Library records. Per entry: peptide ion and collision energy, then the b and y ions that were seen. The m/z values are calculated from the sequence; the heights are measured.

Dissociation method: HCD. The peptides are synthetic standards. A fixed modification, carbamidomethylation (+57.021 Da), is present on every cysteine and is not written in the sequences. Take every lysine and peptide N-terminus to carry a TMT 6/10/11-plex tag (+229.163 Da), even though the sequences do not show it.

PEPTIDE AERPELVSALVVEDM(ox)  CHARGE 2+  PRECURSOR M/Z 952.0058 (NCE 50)
166.053 / 1.00 "y1"; 281.080 / 0.33 "y2"; 301.207 / 0.80 "b1"; 430.250 / 0.72 "b2"; 512.803 / 0.39 "b7 2+"; 556.319 / 0.91 "b8 2+"
586.351 / 0.27 "b3"; 591.838 / 0.33 "b9 2+"; 648.380 / 0.06 "b10 2+"; 683.404 / 0.05 "b4"; 812.446 / 0.31 "b5"; 925.530 / 0.11 "b6"
1024.599 / 0.06 "b7"; 1111.631 / 0.20 "b8"; 1182.668 / 0.12 "b9"

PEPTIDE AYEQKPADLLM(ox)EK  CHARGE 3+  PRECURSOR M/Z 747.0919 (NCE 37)
301.207 / 0.25 "b1"; 376.276 / 0.30 "y1"; 464.271 / 0.14 "b2"; 505.318 / 0.19 "y2"; 539.818 / 0.37 "b5 2+"; 588.345 / 0.38 "b6 2+"
593.313 / 0.24 "b3"; 623.863 / 0.09 "b7 2+"; 652.354 / 0.04 "y3"; 681.377 / 1.00 "b8 2+"; 721.372 / 0.17 "b4"; 737.919 / 0.21 "b9 2+"
759.952 / 0.03 "y9 2+"; 765.438 / 0.02 "y4"; 794.461 / 0.14 "b10 2+"; 823.981 / 0.01 "y10 2+"; 867.979 / 0.01 "b11 2+"; 878.522 / 0.05 "y5"
932.500 / 0.03 "b12 2+"; 993.549 / 0.02 "y6"; 1064.586 / 0.01 "y7"; 1078.630 / 0.06 "b5"; 1161.639 / 0.03 "y8"; 1361.747 / 0.05 "b8"
1474.831 / 0.01 "b9"; 1863.993 / 0.03 "b12"

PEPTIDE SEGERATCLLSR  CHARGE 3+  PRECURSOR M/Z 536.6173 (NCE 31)
175.119 / 0.80 "y1"; 394.709 / 0.60 "b5 2+"; 446.245 / 0.60 "b2"; 488.319 / 0.20 "y4"; 488.771 / 0.40 "y8 2+"; 560.766 / 0.40 "b8 2+"
581.803 / 0.80 "y10 2+"; 617.308 / 0.80 "b9 2+"; 632.309 / 0.40 "b4"; 648.350 / 0.40 "y5"; 673.850 / 0.80 "b10 2+"; 717.366 / 1.00 "b11 2+"
749.397 / 0.40 "y6"; 820.435 / 0.60 "y7"

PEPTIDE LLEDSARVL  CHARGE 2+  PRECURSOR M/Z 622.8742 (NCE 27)
132.102 / 0.02 "y1"; 231.170 / 0.08 "y2"; 343.254 / 0.26 "b1"; 387.271 / 0.02 "y3"; 456.338 / 0.10 "b2"; 458.309 / 0.02 "y4"
507.793 / 0.52 "b7 2+"; 545.341 / 1.00 "y5"; 557.327 / 0.27 "b8 2+"; 585.381 / 0.16 "b3"; 660.367 / 0.14 "y6"; 700.408 / 0.79 "b4"
787.440 / 0.05 "b5"; 789.410 / 0.06 "y7"; 858.477 / 0.03 "b6"; 902.494 / 0.13 "y8"